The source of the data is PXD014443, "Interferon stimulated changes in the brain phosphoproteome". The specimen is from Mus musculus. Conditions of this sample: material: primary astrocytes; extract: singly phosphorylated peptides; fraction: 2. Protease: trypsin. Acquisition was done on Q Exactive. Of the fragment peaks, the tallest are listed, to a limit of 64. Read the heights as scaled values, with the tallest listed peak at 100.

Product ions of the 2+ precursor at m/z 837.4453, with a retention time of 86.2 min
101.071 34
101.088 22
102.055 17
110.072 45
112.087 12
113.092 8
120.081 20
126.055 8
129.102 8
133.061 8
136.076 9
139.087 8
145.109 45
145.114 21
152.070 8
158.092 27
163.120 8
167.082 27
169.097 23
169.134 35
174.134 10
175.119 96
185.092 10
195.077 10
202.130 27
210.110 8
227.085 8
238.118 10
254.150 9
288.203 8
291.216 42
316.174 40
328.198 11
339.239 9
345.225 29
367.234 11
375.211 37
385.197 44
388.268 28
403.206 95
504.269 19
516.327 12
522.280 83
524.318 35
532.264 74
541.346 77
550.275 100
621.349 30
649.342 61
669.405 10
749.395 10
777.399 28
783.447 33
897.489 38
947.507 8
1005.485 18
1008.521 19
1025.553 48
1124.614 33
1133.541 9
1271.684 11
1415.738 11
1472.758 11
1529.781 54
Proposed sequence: [iTRAQ4plex]-GGGSFVQNNQPVGLR
Certainty: near certain, 99%
PTMs: an iTRAQ 4-plex tag on the N-terminus
Calculated mass: 1672.8767 Da
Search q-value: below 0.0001
Measured neutral mass: 1672.876 Da
Order not shown by the fragments: P11-V12
Ions assigned:
550.275	b5
175.119	y1
403.206	b4
522.280	a5
541.346	y5
532.264	b5-H2O
649.342	b6
1025.553	y9
145.109	intact tag
385.197	b4-H2O
316.174	b3
897.489	y8
375.211	a4
524.318	y5-NH3
101.071	Imm-Q
783.447	y7
1124.614	y10
621.349	a6
345.225	y3
777.399	b7
158.092	y1-NH3
202.130	b1
120.081	Imm-F
1008.521	y9-NH3
1005.485	b9
112.087	Imm-R-NH3
1415.738	y13
1271.684	y11
328.198	y3-NH3
367.234	PVGL internal
1472.758	y14
174.134	a1
669.405	y6
254.150	PVG internal
1133.541	b10
288.203	y2